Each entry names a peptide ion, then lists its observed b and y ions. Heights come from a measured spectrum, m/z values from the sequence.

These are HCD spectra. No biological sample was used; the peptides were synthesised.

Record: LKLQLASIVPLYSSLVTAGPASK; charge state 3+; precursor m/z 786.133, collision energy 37
147.113 22 y1
234.145 23 y2
242.186 8 b2
402.235 56 y4
459.256 97 y5
483.329 9 b4
530.293 57 y6
596.413 7 b5
631.341 100 y7
667.450 8 b6
730.409 84 y8
754.482 18 b7
843.493 33 y9
867.566 32 b8
930.525 26 y10
966.635 58 b9
1017.557 50 y11
1176.771 21 b11
1180.621 26 y12
1293.705 7 y13
1390.758 7 y14

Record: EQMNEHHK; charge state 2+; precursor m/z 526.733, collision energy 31
147.113 81 y1
258.108 23 b2
284.172 51 y2
385.150 23 b6²⁺
421.231 33 y3
664.316 74 y5
769.293 15 b6
795.357 100 y6
906.352 18 b7

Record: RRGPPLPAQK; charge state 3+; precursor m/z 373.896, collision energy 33
147.113 23 y1
157.108 3 b2²⁺
185.619 3 b3²⁺
234.146 11 b4²⁺
275.171 2 y2
282.672 19 b5²⁺
313.210 3 b2
339.214 100 b6²⁺
346.208 3 y3
370.231 3 b3
387.740 62 b7²⁺
423.259 74 b8²⁺
443.261 12 y4
487.288 23 b9²⁺
564.336 3 b5
653.398 2 y6
677.421 12 b6
774.473 3 b7
845.510 4 b8

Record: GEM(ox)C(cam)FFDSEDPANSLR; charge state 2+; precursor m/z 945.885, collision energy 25
175.119 12 y1
187.071 3 b2
288.203 8 y2
334.107 22 b3
375.235 18 y3
489.278 12 y4
494.137 13 b4
560.315 4 y5
641.206 27 b5
657.368 100 y6
699.320 1 y12²⁺
772.395 35 y7
779.336 3 y13²⁺
788.274 22 b6
852.853 25 y14²⁺
901.437 19 y8
903.301 14 b7
917.375 1 y15²⁺
988.469 43 y9
990.333 5 b8
1103.496 62 y10
1119.376 7 b9
1234.403 16 b10
1250.565 64 y11
1331.455 1 b11
1397.633 22 y12
1402.493 2 b12
1516.536 3 b13
1557.664 16 y13
1603.568 1 b14
1716.652 2 b15

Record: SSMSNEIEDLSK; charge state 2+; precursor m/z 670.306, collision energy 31
147.113 36 y1
175.071 38 b2
234.145 38 y2
306.112 12 b3
347.229 27 y3
393.144 6 b4
462.256 48 y4
583.274 7 y10²⁺
591.298 63 y5
636.229 7 b6
704.383 64 y6
833.425 37 y7
947.468 47 y8
1034.500 100 y9
1165.541 28 y10

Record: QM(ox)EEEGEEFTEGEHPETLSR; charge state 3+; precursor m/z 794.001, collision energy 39
175.119 16 y1
262.151 7 y2
276.101 5 b2
351.693 3 y6²⁺
375.235 5 y3
420.222 8 y7²⁺
476.283 20 y4
513.254 3 y9²⁺
577.775 3 y10²⁺
605.325 8 y5
628.299 6 y11²⁺
701.833 3 y12²⁺
702.378 100 y6
839.437 25 y7
968.480 4 y8
1025.501 22 y9
1154.544 11 y10
1255.591 13 y11
1402.660 5 y12
1531.702 1 y13

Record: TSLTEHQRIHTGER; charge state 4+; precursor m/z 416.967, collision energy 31
175.119 27 y1
181.095 1 y3²⁺
189.087 16 b2
231.619 2 y4²⁺
300.148 2 y5²⁺
302.171 3 b3
304.162 1 y2
356.690 1 y6²⁺
361.183 11 y3
378.536 34 y9³⁺
421.550 8 y10³⁺
434.741 12 y7²⁺
455.232 56 y11³⁺
462.231 20 y4
477.244 1 b8²⁺
492.927 41 y12³⁺
498.770 39 y8²⁺
521.938 35 y13³⁺
567.300 66 y9²⁺
599.290 9 y5
631.821 45 y10²⁺
652.839 2 b11²⁺
681.350 1 b12²⁺
682.345 100 y11²⁺
712.374 4 y6
738.887 4 y12²⁺